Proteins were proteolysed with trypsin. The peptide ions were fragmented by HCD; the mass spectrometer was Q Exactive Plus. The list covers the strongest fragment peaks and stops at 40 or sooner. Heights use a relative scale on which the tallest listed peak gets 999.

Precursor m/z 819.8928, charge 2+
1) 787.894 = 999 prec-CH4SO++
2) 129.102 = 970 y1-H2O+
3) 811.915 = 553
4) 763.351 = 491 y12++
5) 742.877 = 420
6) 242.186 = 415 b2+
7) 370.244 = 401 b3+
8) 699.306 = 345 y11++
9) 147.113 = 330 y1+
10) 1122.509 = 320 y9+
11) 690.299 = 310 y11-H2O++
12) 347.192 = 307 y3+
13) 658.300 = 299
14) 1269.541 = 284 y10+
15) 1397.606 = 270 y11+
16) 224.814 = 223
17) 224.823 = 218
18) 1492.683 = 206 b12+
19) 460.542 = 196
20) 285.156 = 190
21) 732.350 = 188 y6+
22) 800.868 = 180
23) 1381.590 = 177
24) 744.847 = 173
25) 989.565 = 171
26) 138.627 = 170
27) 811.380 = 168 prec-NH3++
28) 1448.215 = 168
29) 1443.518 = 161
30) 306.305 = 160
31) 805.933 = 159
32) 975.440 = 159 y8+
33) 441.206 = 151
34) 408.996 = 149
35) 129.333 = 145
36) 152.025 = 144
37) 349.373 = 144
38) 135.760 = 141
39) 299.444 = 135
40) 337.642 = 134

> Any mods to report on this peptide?
Yes, as follows: oxidation on M4.

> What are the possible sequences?
LKQM[Oxidation]FQDQQEAEK
ID confidence: secure
Other possibilities: none found